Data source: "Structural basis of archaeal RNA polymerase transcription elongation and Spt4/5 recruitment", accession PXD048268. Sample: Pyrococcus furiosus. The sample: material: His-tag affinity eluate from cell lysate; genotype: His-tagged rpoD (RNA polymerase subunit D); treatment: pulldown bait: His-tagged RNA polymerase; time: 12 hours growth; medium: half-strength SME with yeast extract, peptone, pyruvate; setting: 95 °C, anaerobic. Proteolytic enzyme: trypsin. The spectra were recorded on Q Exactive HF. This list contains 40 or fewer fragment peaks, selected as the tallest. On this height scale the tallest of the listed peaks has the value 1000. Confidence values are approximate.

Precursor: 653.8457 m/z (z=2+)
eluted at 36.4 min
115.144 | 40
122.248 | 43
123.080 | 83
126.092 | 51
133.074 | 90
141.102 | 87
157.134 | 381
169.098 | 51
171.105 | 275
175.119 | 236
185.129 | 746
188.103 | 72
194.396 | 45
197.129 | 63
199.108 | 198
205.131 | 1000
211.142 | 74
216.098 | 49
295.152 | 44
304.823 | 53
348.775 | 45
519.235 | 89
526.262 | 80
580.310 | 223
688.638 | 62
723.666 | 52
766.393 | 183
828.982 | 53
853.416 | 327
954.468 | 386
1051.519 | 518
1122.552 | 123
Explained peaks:
m/z 175.119: y1+ +R
m/z 580.310: y4+ +YIE
m/z 766.393: y5+ +W
m/z 853.416: y6+ +S
m/z 954.468: y7+ +T
m/z 1051.519: y8+ +P
m/z 526.262: y8++
m/z 1122.552: y9+ +A
m/z 185.129: b2+ +LA
m/z 157.134: a2+
m/z 141.102: int(AP-CO)
m/z 169.098: int(AP)
m/z 199.108: int(PT)
Best candidate: LAAPTSWYIER
Confidence: confident
Precursor mass error: +3.9 ppm; Share of listed intensity explained: 61%; Bond coverage: 7 of 10; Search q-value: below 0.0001; Precursor neutral mass: 1305.677 Da; Order not shown by the fragments: L1-A2, Y8-E10